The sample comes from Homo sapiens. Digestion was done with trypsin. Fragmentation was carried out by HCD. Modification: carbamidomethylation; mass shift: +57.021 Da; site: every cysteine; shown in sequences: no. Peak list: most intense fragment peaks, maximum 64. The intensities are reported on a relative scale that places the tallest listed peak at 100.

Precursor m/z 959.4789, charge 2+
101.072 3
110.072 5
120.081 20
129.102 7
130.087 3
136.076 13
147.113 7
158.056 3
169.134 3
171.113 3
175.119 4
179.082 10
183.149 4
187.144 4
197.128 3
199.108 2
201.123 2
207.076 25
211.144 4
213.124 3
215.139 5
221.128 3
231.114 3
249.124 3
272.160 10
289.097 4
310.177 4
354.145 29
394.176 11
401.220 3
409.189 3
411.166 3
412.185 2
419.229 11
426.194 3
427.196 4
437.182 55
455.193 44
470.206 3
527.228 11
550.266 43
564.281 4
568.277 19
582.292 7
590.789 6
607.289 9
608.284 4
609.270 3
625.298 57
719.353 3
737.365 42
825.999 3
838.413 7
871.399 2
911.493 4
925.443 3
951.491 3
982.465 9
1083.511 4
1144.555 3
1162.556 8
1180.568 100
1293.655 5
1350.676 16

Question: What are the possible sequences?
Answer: [+43.0058]-YFTLGLPTGSTPLGCYK, confident

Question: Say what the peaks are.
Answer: 120.08 (immonium F), 129.10 (y1-H2O), 130.09 (y1-NH3), 136.08 (immonium Y), 147.11 (y1), 171.11 (int LG), 179.08 (a1), 183.15 (int LP-CO), 187.14 (int TL-CO), 197.13 (int TL-H2O), 199.11 (int PT), 207.08 (b1), 211.14 (int LP), 215.14 (int TL), 221.13 (int FT-CO), 231.11 (int FT-H2O), 249.12 (int FT), 272.16 (int TLG), 310.18 (y2), 354.15 (b2), 419.23 (int FTLG), 427.20 (a3), 437.18 (b3-H2O), 455.19 (b3), 470.21 (y3), 527.23 (y4), 550.27 (b4-H2O), 568.28 (b4), 590.79 (y11^2), 607.29 (b5-H2O), 625.30 (b5), 737.37 (y6), 838.41 (y7), 925.44 (y8), 982.47 (y9), 1083.51 (y10), 1162.56 (y11-H2O), 1180.57 (y11), 1293.66 (y12), 1350.68 (y13)